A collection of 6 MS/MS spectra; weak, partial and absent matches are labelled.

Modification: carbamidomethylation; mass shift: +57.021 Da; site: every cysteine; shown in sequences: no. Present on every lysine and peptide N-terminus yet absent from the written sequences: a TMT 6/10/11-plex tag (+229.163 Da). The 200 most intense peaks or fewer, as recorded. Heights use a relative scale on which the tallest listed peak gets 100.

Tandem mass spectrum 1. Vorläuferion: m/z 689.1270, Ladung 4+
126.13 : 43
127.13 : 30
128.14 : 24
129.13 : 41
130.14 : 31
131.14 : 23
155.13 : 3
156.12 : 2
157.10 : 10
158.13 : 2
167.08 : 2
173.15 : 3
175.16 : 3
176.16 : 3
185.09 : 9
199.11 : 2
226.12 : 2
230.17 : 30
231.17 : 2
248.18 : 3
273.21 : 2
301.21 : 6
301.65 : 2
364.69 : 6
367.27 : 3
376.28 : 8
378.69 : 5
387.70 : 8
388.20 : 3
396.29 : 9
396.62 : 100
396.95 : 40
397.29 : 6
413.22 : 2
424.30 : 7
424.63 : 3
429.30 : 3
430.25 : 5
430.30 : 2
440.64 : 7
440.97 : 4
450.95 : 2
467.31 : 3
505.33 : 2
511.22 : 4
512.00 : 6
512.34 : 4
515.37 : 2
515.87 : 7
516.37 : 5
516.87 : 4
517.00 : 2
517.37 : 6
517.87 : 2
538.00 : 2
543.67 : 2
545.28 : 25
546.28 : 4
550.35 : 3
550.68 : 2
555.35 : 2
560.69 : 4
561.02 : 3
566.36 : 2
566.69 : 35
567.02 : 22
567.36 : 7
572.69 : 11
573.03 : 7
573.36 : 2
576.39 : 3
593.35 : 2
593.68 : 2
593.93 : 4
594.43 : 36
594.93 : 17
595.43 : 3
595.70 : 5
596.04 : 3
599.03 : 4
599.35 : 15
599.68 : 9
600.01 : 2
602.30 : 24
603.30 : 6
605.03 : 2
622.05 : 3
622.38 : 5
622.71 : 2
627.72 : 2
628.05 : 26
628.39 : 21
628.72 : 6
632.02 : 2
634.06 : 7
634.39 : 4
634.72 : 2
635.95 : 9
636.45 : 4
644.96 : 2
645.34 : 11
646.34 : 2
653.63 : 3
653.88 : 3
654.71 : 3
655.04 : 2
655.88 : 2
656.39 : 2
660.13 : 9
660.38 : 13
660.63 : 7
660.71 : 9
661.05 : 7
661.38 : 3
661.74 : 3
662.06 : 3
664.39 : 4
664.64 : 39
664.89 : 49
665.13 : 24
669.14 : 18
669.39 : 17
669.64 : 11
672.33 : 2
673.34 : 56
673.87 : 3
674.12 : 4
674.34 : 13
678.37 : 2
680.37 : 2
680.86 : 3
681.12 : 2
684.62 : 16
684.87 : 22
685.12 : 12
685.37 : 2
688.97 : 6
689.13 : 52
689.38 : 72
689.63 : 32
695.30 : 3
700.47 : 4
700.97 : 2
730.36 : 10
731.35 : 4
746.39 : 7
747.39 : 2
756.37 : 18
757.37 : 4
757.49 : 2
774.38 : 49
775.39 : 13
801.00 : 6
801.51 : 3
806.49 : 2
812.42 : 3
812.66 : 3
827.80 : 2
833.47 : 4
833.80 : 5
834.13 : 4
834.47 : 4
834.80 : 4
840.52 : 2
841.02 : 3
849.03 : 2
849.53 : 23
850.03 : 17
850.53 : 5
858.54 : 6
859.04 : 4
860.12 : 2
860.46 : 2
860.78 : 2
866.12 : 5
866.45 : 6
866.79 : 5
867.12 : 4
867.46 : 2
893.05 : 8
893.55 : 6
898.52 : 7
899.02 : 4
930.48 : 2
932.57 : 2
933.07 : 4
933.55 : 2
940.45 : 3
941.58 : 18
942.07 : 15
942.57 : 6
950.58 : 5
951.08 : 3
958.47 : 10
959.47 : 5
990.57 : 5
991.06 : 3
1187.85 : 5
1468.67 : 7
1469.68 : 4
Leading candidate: AEDGATPSPSNET(+79.97)PKKK [very high]
Mods: phosphorylation on T13 | Cleavages seen: 10 of 16 | Protein: Myristoylated alanine-rich C-kinase substrate (MARCKS, P29966) | Observed mass: 2752.479 Da
Fragment matches: tag reporter = 126.13; tag reporter = 127.13; tag reporter = 128.14; tag reporter = 129.13; tag reporter = 130.14; tag reporter = 131.14; int. PS-CO = 157.10; int. PS-H2O = 167.08; int. PS = 185.09; int. TP = 199.11; tag ion = 230.17; tag ion 13C = 231.17; a1 = 273.21; b1 = 301.21; y2^2 = 367.27; y1 = 376.28; y4^3 = 396.62; y4^3 13C = 396.95; y4^3 13C2 = 397.29; b2 = 430.25; b3 = 545.28; b3 13C = 546.28; y4^2 = 594.43; y4^2 13C = 594.93; y4^2 13C2 = 595.43; y9^3 = 599.35; y9^3 13C = 599.68; y9^3 13C2 = 600.01; b4 = 602.30; b4 13C = 603.30; y5-H3PO4^2 = 635.95; y5-H3PO4^2 13C = 636.45; a5 = 645.34; a5 13C = 646.34; parent-H3PO4^4 = 664.64; parent-H3PO4^4 13C = 664.89; parent-H3PO4^4 13C2 = 665.13; b5 = 673.34; b5 13C = 674.34; parent-H2O^4 = 684.62; parent-NH3^4 = 684.87; parent-NH3^4 13C = 685.12; parent-NH3^4 13C2 = 685.37; parent^4 = 689.13; parent^4 13C = 689.38; parent^4 13C2 = 689.63; y6-H3PO4^2 = 700.47; y6-H3PO4^2 13C = 700.97; a6 = 746.39; a6 13C = 747.39; b6-H2O = 756.37; b6-H2O 13C = 757.37; y7-H3PO4^2 = 757.49; b6 = 774.38; b6 13C = 775.39; y8-H3PO4^2 = 801.00; y8-H3PO4^2 13C = 801.51; y9-H3PO4^2 = 849.53; y9-H3PO4^2 13C = 850.03; y9-H3PO4^2 13C2 = 850.53; y10-H3PO4^2 = 893.05; y10-H3PO4^2 13C = 893.55; y9^2 = 898.52; y9^2 13C = 899.02; a8 = 930.48; b8-H2O = 940.45; y11-H3PO4^2 = 941.58; y11-H3PO4^2 13C = 942.07; y11-H3PO4^2 13C2 = 942.57; b8 = 958.47; b8 13C = 959.47; y11^2 = 990.57; y11^2 13C = 991.06; y4 = 1187.85; b13-H3PO4 = 1468.67; b13-H3PO4 13C = 1469.68

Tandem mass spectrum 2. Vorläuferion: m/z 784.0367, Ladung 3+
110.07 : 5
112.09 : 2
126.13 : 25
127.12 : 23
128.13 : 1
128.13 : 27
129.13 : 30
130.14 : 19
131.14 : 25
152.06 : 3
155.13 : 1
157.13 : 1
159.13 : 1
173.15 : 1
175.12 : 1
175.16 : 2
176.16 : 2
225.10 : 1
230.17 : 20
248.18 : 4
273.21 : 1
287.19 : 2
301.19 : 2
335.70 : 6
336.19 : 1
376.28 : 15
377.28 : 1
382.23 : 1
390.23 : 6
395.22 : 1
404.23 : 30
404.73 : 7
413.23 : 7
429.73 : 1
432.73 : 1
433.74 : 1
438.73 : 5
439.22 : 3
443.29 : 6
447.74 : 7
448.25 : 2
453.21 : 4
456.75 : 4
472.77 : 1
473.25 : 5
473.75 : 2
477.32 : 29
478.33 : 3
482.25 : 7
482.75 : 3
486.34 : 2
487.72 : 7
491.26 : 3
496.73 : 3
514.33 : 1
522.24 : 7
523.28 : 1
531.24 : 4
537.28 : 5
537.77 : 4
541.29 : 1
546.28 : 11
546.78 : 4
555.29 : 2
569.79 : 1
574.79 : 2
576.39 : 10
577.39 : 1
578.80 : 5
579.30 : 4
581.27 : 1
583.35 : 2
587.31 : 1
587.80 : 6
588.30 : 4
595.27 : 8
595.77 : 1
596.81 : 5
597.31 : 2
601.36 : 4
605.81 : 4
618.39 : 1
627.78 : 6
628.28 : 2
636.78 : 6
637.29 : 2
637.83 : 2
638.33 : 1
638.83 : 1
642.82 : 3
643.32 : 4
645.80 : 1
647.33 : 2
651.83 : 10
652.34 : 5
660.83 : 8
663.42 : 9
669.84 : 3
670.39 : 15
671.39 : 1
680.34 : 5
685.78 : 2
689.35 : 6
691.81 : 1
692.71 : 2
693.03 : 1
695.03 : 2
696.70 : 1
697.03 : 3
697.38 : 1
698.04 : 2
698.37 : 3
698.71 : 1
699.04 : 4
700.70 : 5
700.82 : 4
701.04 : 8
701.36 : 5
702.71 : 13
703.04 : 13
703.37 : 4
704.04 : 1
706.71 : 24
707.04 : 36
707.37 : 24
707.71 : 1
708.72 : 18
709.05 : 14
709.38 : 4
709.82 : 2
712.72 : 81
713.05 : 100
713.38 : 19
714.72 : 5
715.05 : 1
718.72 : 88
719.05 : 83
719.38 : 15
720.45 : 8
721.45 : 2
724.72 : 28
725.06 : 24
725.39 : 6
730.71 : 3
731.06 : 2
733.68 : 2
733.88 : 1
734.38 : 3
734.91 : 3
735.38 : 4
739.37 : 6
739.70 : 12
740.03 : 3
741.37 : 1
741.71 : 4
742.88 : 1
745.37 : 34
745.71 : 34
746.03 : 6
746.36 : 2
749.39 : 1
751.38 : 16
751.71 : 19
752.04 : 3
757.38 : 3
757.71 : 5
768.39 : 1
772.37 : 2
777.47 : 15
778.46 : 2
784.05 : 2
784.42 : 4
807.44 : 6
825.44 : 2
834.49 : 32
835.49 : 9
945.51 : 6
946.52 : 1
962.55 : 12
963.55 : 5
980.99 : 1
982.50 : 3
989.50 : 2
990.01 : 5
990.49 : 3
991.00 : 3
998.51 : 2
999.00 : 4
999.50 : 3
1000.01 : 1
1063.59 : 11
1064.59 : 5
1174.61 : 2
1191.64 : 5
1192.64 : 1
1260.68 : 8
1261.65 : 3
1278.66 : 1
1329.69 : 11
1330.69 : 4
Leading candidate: GRASS(+79.97)HSS(+79.97)QTQGGGSVTK [high]; GRASS(+79.97)HS(+79.97)SQTQGGGSVTK [very low]
Mods: phosphorylation on S5 and phosphorylation on S8 | Cleavages seen: 16 of 17 | Protein: Prelamin-A/C (LMNA, P02545) | Observed mass: 2349.088 Da
Fragment matches for the leading candidate: imm. H = 110.07; imm. R-NH3 = 112.09; tag reporter = 126.13; tag reporter = 127.12; tag reporter = 128.13; tag reporter = 128.13; tag reporter = 129.13; tag reporter = 130.14; tag reporter = 131.14; tag ion = 230.17; b1 = 287.19; b4^2 = 301.19; b5-H3PO4^2 = 335.70; b5-H3PO4^2 13C = 336.19; y1 = 376.28; y1 13C = 377.28; b6-H3PO4^2 = 404.23; b6-H3PO4^2 13C = 404.73; b2 = 443.29; b7-H3PO4^2 = 447.74; b7-H3PO4^2 13C = 448.25; b6^2 = 453.21; y8-H2O^2 = 472.77; y2 = 477.32; y2 13C = 478.33; a3 = 486.34; b7-H2O^2 = 487.72; b7^2 = 496.73; b3 = 514.33; b8-H3PO4^2 = 531.24; y3 = 576.39; y3 13C = 577.39; b4-H2O = 583.35; b9-H3PO4^2 = 595.27; b9-H3PO4^2 13C = 595.77; b4 = 601.36; b10-H3PO4^2 = 645.80; y4 = 663.42; b5-H3PO4 = 670.39; b5-H3PO4 13C = 671.39; b10-H2O^2 = 685.78; b11-H3PO4^2 = 709.82; y5 = 720.45; y5 13C = 721.45; y13-H3PO4^2 = 742.88; parent-H3PO4^3 = 751.38; parent-H3PO4^3 13C = 751.71; parent-H3PO4^3 13C2 = 752.04; y6 = 777.47; y6 13C = 778.46; b6-H3PO4 = 807.44; y7 = 834.49; y7 13C = 835.49; y8-NH3 = 945.51; y8-NH3 13C = 946.52; y8 = 962.55; y8 13C = 963.55; y9 = 1063.59; y9 13C = 1064.59; y10-NH3 = 1174.61; y10 = 1191.64; y10 13C = 1192.64; y11-H3PO4 = 1260.68

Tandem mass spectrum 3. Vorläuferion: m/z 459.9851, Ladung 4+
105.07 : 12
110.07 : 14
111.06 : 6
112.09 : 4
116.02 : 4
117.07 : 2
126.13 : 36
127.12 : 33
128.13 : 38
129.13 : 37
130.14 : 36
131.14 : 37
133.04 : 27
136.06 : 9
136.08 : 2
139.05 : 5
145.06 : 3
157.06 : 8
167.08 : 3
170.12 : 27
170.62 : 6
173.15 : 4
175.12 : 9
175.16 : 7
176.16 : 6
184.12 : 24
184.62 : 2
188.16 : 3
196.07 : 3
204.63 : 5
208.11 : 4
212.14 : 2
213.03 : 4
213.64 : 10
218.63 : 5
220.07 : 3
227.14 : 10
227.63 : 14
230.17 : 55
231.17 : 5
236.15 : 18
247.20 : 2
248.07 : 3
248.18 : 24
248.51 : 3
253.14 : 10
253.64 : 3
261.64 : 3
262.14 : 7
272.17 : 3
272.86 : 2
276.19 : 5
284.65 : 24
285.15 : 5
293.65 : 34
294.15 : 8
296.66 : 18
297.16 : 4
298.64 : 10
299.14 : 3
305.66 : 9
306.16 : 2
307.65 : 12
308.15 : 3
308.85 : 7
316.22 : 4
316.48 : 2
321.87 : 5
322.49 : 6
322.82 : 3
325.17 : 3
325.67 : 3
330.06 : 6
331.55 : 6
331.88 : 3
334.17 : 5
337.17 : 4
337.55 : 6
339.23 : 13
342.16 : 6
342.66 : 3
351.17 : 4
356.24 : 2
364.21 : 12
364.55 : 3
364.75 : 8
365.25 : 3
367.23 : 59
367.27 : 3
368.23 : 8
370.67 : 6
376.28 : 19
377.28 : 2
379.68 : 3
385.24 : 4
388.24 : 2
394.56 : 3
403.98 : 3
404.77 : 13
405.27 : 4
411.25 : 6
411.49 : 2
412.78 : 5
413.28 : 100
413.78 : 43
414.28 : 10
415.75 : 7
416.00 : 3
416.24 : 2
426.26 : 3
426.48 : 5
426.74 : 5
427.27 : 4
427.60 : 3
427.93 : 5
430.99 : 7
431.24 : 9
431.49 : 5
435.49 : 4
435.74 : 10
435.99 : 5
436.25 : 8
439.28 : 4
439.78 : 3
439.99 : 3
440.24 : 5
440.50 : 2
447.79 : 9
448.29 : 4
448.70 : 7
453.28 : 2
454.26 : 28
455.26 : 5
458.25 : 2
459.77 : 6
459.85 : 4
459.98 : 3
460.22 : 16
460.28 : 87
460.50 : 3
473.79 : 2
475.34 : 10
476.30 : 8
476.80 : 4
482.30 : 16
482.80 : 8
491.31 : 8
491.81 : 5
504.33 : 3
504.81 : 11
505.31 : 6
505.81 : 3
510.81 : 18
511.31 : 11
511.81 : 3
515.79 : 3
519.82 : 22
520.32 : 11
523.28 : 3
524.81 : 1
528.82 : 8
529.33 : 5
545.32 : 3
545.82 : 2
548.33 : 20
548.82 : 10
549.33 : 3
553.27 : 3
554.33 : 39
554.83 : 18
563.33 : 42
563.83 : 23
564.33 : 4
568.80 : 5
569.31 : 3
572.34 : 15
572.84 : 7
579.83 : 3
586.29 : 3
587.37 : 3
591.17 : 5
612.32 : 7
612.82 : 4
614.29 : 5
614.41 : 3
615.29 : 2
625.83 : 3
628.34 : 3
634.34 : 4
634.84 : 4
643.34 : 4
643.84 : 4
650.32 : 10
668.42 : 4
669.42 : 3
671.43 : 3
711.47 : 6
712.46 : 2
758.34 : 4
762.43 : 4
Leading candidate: HSCSGSS(+79.97)PPRVK [high]; HSCSGS(+79.97)SPPRVK [very low]
Mods: phosphorylation on S7 | Cleavages seen: 10 of 11 | Protein: Serine/arginine repetitive matrix protein 2 (SRRM2, Q9UQ35) | Observed mass: 1835.911 Da
Fragment matches for the leading candidate: imm. H = 110.07; imm. R-NH3 = 112.09; int. SG-CO = 117.07; tag reporter = 126.13; tag reporter = 127.12; tag reporter = 128.13; tag reporter = 129.13; tag reporter = 130.14; tag reporter = 131.14; imm. C(cam) = 133.04; int. SG = 145.06; b1^2 = 184.12; b1^2 13C = 184.62; b2-H2O^2 = 218.63; int. SC-CO = 220.07; b2^2 = 227.63; tag ion = 230.17; tag ion 13C = 231.17; int. SC = 248.07; b3-H2O^2 = 298.64; b3^2 = 307.65; b3^2 13C = 308.15; y3^2 = 316.22; a1 = 339.23; b4-H2O^2 = 342.16; b4-H2O^2 13C = 342.66; b4^2 = 351.17; y4-NH3^2 = 356.24; y4^2 = 364.75; y4^2 13C = 365.25; b1 = 367.23; b1 13C = 368.23; b5-H2O^2 = 370.67; y1 = 376.28; y1 13C = 377.28; b5^2 = 379.68; y5-NH3^2 = 404.77; y5-NH3^2 13C = 405.27; y5^2 = 413.28; y5^2 13C = 413.78; y5^2 13C2 = 414.28; a2 = 426.26; parent-H3PO4^4 = 435.49; b2-H2O = 436.25; y6-H3PO4^2 = 447.79; y6-H3PO4^2 13C = 448.29; b2 = 454.26; b2 13C = 455.26; parent^4 = 459.98; y2 = 475.34; y7-H3PO4^2 = 491.31; y7-H3PO4^2 13C = 491.81; y8-H3PO4^2 = 519.82; y8-H3PO4^2 13C = 520.32; y9-H3PO4^2 = 563.33; y9-H3PO4^2 13C = 563.83; y9-H3PO4^2 13C2 = 564.33; y8^2 = 568.80; y8^2 13C = 569.31; a3 = 586.29; y9^2 = 612.32; y9^2 13C = 612.82; b3 = 614.29; y3-NH3 = 614.41; b3 13C = 615.29; y10-H3PO4^2 = 643.34; y10-H3PO4^2 13C = 643.84; y4-NH3 = 711.47; y4-NH3 13C = 712.46; b5 = 758.34

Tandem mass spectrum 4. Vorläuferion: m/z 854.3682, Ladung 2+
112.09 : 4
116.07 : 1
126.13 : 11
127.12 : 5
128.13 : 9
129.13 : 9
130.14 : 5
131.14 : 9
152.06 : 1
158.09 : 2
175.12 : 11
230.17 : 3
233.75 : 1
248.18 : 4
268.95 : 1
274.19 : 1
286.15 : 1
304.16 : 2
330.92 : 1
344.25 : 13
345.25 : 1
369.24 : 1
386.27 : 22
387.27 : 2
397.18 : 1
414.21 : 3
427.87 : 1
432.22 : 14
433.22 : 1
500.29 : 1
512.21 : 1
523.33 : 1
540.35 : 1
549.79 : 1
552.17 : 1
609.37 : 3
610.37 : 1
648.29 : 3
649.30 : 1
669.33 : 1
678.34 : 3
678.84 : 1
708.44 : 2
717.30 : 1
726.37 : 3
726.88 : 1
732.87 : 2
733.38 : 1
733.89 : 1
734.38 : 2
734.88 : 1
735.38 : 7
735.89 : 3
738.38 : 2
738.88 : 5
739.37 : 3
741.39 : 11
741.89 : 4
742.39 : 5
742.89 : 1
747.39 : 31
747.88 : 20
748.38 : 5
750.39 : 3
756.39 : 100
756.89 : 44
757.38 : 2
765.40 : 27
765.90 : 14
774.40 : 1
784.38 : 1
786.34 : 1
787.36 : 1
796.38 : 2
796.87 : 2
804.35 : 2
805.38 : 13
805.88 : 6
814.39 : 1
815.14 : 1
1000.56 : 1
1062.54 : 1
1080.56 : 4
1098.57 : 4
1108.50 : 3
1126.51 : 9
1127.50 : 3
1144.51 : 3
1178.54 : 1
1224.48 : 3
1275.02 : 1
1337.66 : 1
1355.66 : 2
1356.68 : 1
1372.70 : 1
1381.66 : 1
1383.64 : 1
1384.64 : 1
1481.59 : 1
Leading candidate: RPGS(+79.97)VSS(+79.97)TDQER [low]; RPGS(+79.97)VS(+79.97)STDQER [very low]
Protein: Probable E3 ubiquitin-protein ligase IRF2BPL (IRF2BPL, Q9H1B7) | Observed mass: 1706.722 Da
Fragment matches for the leading candidate: imm. R-NH3 = 112.09; tag reporter = 126.13; tag reporter = 127.12; tag reporter = 128.13; tag reporter = 129.13; tag reporter = 130.14; tag reporter = 131.14; y1-NH3 = 158.09; y1 = 175.12; tag ion = 230.17; y2-H2O = 286.15; y2 = 304.16; b1 = 386.27; b1 13C = 387.27; y3-H2O = 414.21; y3 = 432.22; y3 13C = 433.22; b3 = 540.35; b4-H3PO4 = 609.37; b4-H3PO4 13C = 610.37; y5 = 648.29; y5 13C = 649.30; b5-H3PO4 = 708.44; y7-H3PO4 = 804.35; parent-H3PO4^2 = 805.38; parent-H3PO4^2 13C = 805.88; b9-H3PO4 = 1178.54; y11-H3PO4 = 1224.48

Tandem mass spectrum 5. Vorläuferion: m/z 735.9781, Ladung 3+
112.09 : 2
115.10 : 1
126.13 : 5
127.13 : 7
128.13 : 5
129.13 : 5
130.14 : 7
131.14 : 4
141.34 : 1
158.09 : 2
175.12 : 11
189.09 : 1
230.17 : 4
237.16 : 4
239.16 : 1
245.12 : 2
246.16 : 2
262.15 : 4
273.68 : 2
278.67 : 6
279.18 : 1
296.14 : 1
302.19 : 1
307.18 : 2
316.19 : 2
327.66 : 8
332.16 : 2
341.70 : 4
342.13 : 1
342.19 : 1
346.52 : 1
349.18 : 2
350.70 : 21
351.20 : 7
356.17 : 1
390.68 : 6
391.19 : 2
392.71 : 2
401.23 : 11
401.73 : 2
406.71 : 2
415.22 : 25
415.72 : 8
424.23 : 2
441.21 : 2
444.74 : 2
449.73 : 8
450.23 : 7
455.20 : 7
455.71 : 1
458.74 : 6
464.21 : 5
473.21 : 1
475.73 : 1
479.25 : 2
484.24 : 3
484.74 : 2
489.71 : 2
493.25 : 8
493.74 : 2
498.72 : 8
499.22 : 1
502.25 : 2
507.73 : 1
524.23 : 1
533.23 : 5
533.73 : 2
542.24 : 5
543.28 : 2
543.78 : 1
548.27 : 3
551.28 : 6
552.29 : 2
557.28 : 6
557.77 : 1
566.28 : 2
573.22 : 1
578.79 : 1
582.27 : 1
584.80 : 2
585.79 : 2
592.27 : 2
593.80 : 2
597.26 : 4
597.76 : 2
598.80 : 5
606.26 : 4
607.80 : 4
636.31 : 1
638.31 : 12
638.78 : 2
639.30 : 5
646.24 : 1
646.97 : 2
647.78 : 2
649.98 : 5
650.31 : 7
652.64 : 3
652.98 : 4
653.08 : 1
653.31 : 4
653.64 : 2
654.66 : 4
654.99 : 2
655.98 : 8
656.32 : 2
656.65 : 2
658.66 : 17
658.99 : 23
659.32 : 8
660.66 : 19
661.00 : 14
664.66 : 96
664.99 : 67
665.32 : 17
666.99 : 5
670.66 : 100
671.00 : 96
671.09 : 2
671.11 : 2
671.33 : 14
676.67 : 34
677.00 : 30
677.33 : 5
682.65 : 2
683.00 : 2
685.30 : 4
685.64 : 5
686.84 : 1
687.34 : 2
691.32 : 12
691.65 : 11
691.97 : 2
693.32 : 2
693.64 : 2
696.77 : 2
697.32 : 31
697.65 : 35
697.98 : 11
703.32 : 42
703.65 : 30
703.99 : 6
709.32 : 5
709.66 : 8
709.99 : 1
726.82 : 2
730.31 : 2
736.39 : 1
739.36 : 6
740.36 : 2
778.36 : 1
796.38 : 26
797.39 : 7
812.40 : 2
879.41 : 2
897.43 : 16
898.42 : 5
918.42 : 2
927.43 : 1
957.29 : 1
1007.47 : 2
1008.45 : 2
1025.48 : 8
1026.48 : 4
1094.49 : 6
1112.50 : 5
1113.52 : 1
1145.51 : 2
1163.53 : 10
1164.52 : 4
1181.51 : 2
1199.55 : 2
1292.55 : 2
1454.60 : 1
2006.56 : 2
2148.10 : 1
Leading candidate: S(+79.97)RTGS(+79.97)ESSQTGTSTTSSR [very low]; S(+79.97)RTGSES(+79.97)SQTGTSTTSSR [very low]; SRT(+79.97)GS(+79.97)ESSQTGTSTTSSR [very low]; S(+79.97)RTGSESS(+79.97)QTGTSTTSSR [very low]
Observed mass: 2204.912 Da
Fragment matches for the leading candidate: imm. R-NH3 = 112.09; tag reporter = 126.13; tag reporter = 127.13; tag reporter = 128.13; tag reporter = 129.13; tag reporter = 130.14; tag reporter = 131.14; y1-NH3 = 158.09; y1 = 175.12; tag ion = 230.17; y2-NH3 = 245.12; y2 = 262.15; b3-H3PO4^2 = 278.67; b3-H3PO4^2 13C = 279.18; b4-H3PO4^2 = 307.18; b3^2 = 327.66; y3-NH3 = 332.16; y3 = 349.18; b4^2 = 356.17; b5-H3PO4^2 = 390.68; int. TSTT = 391.19; b6-H3PO4^2 = 455.20; b6-H3PO4^2 13C = 455.71; b7-H3PO4^2 = 498.72; b7-H3PO4^2 13C = 499.22; b8-H3PO4^2 = 542.24; y5 = 551.28; y5 13C = 552.29; b9-H3PO4^2 = 606.26; b3-H2O = 636.31; y6 = 638.31; b9-H2O^2 = 646.24; b11-H3PO4^2 = 685.30; b4-H2O = 693.32; b10-H2O^2 = 696.77; parent-H3PO4^3 = 703.32; parent-H3PO4^3 13C = 703.65; parent-H3PO4^3 13C2 = 703.99; parent-NH3^3 = 730.31; y7 = 739.36; y7 13C = 740.36; y8-H2O = 778.36; y8 = 796.38; y8 13C = 797.39; y9-H2O = 879.41; y9 = 897.43; y9 13C = 898.42; y10-H2O = 1007.47; y10-NH3 = 1008.45; y10 = 1025.48; y10 13C = 1026.48; y11-H2O = 1094.49; y11 = 1112.50; y11 13C = 1113.52; y12 = 1199.55

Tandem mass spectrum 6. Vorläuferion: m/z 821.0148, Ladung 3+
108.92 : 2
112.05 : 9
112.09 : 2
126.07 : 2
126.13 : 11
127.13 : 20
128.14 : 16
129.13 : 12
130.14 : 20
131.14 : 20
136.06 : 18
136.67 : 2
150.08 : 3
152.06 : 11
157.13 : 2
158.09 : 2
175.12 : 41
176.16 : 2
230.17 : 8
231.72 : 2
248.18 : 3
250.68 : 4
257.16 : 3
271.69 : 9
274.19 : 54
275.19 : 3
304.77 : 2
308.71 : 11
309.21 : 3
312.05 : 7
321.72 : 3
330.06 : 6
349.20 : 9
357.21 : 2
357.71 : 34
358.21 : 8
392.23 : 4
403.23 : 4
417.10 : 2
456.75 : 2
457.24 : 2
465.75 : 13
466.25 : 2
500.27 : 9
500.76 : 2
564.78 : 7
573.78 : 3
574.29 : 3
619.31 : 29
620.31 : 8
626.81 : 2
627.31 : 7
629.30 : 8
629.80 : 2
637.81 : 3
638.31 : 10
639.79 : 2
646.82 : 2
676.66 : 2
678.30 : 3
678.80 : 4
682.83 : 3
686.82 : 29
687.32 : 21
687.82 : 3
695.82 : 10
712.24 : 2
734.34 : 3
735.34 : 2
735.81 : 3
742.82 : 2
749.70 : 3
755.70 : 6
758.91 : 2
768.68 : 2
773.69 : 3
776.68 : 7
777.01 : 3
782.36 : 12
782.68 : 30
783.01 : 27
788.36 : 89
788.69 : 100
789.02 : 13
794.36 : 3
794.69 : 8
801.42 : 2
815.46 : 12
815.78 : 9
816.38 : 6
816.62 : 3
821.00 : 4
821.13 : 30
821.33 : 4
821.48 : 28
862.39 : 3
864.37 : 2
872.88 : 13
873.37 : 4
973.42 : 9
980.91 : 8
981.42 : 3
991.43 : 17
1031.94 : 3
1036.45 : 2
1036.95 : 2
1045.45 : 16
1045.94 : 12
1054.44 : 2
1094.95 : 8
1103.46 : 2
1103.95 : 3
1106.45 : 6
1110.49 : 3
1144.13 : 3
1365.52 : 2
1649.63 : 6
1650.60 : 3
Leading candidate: RRGDS(+79.97)ESEEDEQDSEEVR [moderate]; RRGDSES(+79.97)EEDEQDSEEVR [very low]
Protein: Splicing factor C9orf78 (C9orf78, Q9NZ63) | Observed mass: 2460.023 Da
Fragment matches for the leading candidate: imm. R-NH3 = 112.09; tag reporter = 126.13; tag reporter = 127.13; tag reporter = 128.14; tag reporter = 129.13; tag reporter = 130.14; tag reporter = 131.14; y1-NH3 = 158.09; y1 = 175.12; tag ion = 230.17; y2-NH3 = 257.16; b2^2 = 271.69; y2 = 274.19; y2 13C = 275.19; b4-NH3^2 = 349.20; b4^2 = 357.71; b4^2 13C = 358.21; b5-H3PO4^2 = 392.23; y3 = 403.23; b6-H3PO4^2 = 456.75; b7-H3PO4^2 = 500.27; b8-H3PO4^2 = 564.78; y5 = 619.31; y5 13C = 620.31; b9-H3PO4^2 = 629.30; b9-H3PO4^2 13C = 629.80; b9^2 = 678.30; b9^2 13C = 678.80; b10-H3PO4^2 = 686.82; b10-H3PO4^2 13C = 687.32; b10-H3PO4^2 13C2 = 687.82; y6 = 734.34; y6 13C = 735.34; b10^2 = 735.81; parent-H3PO4^3 = 788.36; parent-H3PO4^3 13C = 788.69; parent-H3PO4^3 13C2 = 789.02; y7 = 862.39; b12^2 = 864.37; b13-H3PO4^2 = 872.88; b13-H3PO4^2 13C = 873.37; y8-H2O = 973.42; b15-H3PO4^2 = 980.91; b15-H3PO4^2 13C = 981.42; y8 = 991.43; b16-H3PO4^2 = 1045.45; b16-H3PO4^2 13C = 1045.94; y9 = 1106.45; y14-H3PO4 = 1649.63

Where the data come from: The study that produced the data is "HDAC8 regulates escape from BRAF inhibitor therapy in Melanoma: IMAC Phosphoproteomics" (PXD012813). Species of origin: Homo sapiens. The study examines how HDAC8 drives adaptation and resistance of melanoma cells to BRAF inhibitor therapy, with phosphoproteomics used to find the signaling pathways HDAC8 regulates. These runs are fractions of one TMT-labelled multiplex of melanoma cell line samples, enriched for phosphoserine and phosphothreonine peptides by IMAC. Cells lysed in RIPA buffer, 10 mg protein digested, TMT labelled; phosphotyrosine peptides immunoprecipitated (pY1000), flow-through enriched for pS/pT peptides by IMAC magnetic beads; LC-MS/MS on Q Exactive. Acquired on Q Exactive.